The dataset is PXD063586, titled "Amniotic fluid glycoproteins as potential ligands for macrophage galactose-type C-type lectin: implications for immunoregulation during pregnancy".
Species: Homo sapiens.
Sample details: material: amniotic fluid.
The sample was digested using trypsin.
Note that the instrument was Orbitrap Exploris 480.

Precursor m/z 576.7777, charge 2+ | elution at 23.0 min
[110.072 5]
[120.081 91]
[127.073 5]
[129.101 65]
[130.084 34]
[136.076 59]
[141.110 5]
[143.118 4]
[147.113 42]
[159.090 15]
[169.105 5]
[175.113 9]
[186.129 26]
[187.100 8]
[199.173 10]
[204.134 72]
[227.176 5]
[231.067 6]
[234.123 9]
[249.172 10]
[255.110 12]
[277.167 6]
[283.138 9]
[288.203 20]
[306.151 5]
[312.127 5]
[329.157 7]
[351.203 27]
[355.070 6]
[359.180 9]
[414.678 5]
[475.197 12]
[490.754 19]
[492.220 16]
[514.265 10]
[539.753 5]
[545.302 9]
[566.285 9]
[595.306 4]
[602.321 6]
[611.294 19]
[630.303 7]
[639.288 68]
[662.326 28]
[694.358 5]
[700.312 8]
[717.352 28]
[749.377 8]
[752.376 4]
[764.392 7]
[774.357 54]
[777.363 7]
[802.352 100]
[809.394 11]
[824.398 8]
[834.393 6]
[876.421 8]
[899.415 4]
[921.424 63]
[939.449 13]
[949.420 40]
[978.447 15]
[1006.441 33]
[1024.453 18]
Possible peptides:
- (cam)-DRYFYFGK, likely, 75%
- D(cam)RYFYFGK, long shot, 15%
Source protein: Pancreatic adenocarcinoma up-regulated factor (ZG16B, Q96DA0); Species: Homo sapiens; Precursor neutral mass: 1151.541 Da
Annotation (top candidate):
120.081  Imm-F
129.101  y1-H2O
130.084  y1-NH3
136.076  Imm-Y
147.113  y1
204.134  y2
312.127  b2-NH3
329.157  b2
351.203  y3
475.197  b3-NH3
490.754  y7++
492.220  b3
514.265  y4
611.294  a4
630.303  internal RYFY
639.288  b4
774.357  a5
802.352  b5
824.398  y6
921.424  a6
949.420  b6
978.447  a7
1006.441  b7